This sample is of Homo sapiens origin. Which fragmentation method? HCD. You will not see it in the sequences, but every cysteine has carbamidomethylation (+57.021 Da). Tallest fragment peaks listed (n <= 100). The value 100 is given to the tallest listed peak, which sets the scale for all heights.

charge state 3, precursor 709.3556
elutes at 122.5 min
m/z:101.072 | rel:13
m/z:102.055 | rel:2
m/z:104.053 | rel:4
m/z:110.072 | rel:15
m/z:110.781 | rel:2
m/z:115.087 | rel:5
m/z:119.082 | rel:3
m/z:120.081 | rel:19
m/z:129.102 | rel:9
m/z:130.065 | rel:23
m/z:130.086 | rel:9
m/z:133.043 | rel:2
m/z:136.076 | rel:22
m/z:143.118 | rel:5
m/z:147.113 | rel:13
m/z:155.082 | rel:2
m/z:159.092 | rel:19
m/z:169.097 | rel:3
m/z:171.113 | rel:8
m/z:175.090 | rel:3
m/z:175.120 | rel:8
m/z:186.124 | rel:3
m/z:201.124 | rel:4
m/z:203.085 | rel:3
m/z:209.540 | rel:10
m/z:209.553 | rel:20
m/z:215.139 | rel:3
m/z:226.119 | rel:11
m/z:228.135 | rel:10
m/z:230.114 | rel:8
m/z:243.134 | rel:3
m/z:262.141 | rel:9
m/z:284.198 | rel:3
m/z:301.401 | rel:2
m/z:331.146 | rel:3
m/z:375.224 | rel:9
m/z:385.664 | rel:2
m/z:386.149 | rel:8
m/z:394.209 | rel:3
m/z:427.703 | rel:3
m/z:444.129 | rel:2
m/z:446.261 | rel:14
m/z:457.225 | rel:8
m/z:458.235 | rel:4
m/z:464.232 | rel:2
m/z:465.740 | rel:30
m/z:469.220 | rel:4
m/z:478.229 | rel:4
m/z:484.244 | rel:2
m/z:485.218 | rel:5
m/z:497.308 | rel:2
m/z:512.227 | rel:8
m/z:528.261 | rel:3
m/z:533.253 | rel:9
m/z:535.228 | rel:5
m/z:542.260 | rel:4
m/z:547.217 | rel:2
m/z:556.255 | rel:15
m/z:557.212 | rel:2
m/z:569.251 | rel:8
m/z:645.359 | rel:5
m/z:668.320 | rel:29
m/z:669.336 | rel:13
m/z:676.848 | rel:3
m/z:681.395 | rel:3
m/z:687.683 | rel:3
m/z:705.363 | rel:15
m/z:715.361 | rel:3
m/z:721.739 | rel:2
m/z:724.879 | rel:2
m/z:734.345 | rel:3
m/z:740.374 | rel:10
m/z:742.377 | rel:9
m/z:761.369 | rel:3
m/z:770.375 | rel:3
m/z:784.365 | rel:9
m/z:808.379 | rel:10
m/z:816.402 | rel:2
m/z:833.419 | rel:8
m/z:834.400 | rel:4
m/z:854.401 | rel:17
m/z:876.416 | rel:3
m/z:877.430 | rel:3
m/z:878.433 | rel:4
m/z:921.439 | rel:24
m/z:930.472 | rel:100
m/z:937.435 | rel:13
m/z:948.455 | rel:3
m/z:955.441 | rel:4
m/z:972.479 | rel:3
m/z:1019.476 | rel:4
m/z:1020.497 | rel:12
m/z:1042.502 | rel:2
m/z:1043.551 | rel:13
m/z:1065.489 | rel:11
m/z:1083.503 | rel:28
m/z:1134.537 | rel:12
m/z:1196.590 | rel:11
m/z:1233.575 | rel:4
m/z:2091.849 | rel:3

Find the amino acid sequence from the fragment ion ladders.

The precursor ion at m/z 709.3556 carries charge 3+, so its neutral mass is 2125.045 Da.

The y ions, taken from the C-terminus, build up from water plus a proton (19.018):
y1 147.113: +128.095 = K
y2 262.141: +115.028 = D
y3 375.224: +113.083 = L/I
y4 446.261: +71.037 = A
y6 705.363: +259.102 = a gap that could be C(+57.02) + V, or M + Q
y7 833.419: +128.056 = Q
y8 930.472: +97.053 = P
y9 1043.551: +113.079 = L/I
Final y -> MH+: 1082.50 = a gap of unknown composition

b series, N-terminal residue first, counted from a proton (1.007):
b(n) 512.227: +511.220 = a gap of unknown composition
b(n) 569.251: +57.024 = G
b(n) 668.320: +99.069 = V
b(n) 854.401: +186.081 = W
b(n) 955.441: +101.040 = T
b(n) 1083.503: +128.062 = Q
b(n) 1196.590: +113.087 = L/I

Reading, N- to C-terminus: [511.220]GVWTQLPQ[259.102]ALDK (unresolved stretches are given as masses). Each L may be isoleucine.

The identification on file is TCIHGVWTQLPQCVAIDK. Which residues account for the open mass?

511.220 = TC(+57.02)IH (calculated 511.221)
259.102 = C(+57.02)V (calculated 259.099)
Calculated mass 2125.045 Da; observed 2125.045 Da.

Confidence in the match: secure, 99%
Peak labels:
930.472	y8
465.740	y8^2
668.320	b6
1083.503	b9
159.092	immonium W
854.401	b7
556.255	int PQCVA
705.363	y6
110.072	immonium H
446.261	y4
937.435	b8-18
101.072	immonium Q
1043.551	y9
669.336	int PQCVAI
147.113	y1
226.119	int PQ
1196.590	b10
1065.489	b9-18
129.102	y1-18
533.253	b9-18^2
262.141	y2
375.224	y3
130.086	y1-17
833.419	y7
171.113	int VA
569.251	b5
230.114	int TQ
386.149	int PQC
512.227	b4
457.225	y8-17^2
485.218	int PQCV
143.118	int VA-28
469.220	b8-18^2
478.229	b8^2
955.441	b8
542.260	b9^2
427.703	b7^2
331.146	int CVA
284.198	int VAI
876.416	b15^2
816.402	y7-17
133.043	immonium C(cam)